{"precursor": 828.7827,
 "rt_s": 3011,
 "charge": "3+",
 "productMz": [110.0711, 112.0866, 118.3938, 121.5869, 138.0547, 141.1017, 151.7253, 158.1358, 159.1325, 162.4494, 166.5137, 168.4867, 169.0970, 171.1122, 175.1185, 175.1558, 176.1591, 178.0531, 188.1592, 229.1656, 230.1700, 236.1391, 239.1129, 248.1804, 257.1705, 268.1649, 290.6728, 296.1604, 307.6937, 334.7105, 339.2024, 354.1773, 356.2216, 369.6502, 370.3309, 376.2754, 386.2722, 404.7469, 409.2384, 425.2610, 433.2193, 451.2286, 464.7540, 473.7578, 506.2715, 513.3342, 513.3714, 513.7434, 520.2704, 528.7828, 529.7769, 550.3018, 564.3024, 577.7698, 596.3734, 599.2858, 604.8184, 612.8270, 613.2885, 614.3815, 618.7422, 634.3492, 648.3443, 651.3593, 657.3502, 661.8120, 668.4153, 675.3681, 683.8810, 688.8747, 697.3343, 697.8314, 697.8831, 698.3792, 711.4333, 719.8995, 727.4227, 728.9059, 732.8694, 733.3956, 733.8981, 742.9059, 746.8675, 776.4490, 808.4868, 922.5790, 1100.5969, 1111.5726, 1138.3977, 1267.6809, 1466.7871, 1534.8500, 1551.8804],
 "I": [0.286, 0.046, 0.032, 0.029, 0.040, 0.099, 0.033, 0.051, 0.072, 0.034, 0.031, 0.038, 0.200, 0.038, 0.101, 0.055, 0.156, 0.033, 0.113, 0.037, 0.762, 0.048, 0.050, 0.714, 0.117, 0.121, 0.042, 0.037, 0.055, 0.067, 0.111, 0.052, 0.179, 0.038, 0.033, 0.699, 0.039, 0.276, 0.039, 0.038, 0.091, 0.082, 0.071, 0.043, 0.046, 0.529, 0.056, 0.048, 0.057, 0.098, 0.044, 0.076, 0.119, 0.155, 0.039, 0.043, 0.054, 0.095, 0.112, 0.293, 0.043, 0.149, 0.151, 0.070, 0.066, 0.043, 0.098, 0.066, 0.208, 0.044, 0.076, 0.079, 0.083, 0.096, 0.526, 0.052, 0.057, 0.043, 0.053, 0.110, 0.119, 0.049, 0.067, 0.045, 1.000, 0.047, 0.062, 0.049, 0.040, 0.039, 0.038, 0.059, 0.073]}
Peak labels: y1 at 376.2754, y2 at 513.3342, y2^2+ at 257.1705, y3 at 614.3815, y3^2+ at 307.6937, y4 at 711.4333, y4^2+ at 356.2216, y5 at 808.4868, y5^2+ at 404.7469, b1 at 386.2722, b6^2+ at 513.7434, b7^2+ at 577.7698, b8^2+ at 613.2885, b9^2+ at 661.8120, b10^2+ at 697.3343, b11^2+ at 746.8675, y3-H2O at 596.3734, b4-H3PO4 at 668.4153, b4-H3PO4^2+ at 334.7105, b6-H3PO4^2+ at 464.7540, b7-H3PO4^2+ at 528.7828, b8-H3PO4^2+ at 564.3024, b9-H3PO4^2+ at 612.8270, b10-H3PO4^2+ at 648.3443, b11-H3PO4^2+ at 697.8831, b12-H3PO4^2+ at 733.3956, AP-CO internal at 141.1017, AP internal at 169.0970, AV internal at 171.1122, TH internal at 239.1129, PAV internal at 268.1649, PPT internal at 296.1604, APAV internal at 339.2024, PPTH internal at 433.2193, immonium H at 110.0711, immonium R-NH3 at 112.0866, cleaved tag at 230.1700, b10^2+ isotope at 697.8314, b11-H3PO4^2+ isotope at 698.3792, b12-H3PO4^2+ isotope at 733.8981
Possible identities:
1. (+229.16)-RRGS(+79.97)MEQAPAVALPPTHK(+229.16) 0.99
Elemental formula: C99[13C]8H181N30[15N]2O31PS; Mass error: +1.0 ppm; Matched intensity: 66%; Taxon: Homo sapiens

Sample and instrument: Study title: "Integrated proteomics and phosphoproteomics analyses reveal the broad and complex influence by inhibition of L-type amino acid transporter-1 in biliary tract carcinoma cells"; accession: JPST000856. Organism of origin: Homo sapiens. Sample details: strain: KKU-213; material: biliary tract cancer cells; extract: IMAC phosphopeptide enrichment. Protein digestion was performed with trypsin. For these measurements the instrument was Q Exactive.